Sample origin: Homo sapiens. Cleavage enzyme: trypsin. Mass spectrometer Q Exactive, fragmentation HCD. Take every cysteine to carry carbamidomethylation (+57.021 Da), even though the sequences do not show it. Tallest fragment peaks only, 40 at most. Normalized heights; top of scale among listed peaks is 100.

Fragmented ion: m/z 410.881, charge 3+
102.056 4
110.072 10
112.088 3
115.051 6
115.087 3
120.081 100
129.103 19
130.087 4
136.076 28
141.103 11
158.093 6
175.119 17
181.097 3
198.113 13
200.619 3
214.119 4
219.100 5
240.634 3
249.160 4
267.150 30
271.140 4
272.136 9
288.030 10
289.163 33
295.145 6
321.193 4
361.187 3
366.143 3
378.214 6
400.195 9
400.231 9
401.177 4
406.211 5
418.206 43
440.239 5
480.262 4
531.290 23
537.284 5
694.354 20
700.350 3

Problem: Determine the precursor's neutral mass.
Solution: It is 1229.621 Da, since (m/z − 1.00728) × 3 gives that value.

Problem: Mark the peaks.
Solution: 175.119 is y1+ +R, 289.163 is y2+ +N, 418.206 is y3+ +E, 531.290 is y4+ +I, 694.354 is y5+ +Y, 295.145 is b2+ +FF, 537.284 is b3+ +K[GG], 700.350 is b4+ +Y, 158.093 is y1-NH3+, 272.136 is y2-NH3+, 400.195 is y3-H2O+, 401.177 is y3-NH3+, 267.150 is a2+, 378.214 is int K[GG]Y-CO, 406.211 is int K[GG]Y, 102.056 is immonium E, 112.088 is immonium R-NH3, 120.081 is immonium F, 136.076 is immonium Y

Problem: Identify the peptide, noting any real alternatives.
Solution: FFK[GG]YIENR
Probability correct: 0.99
Not ruled out: none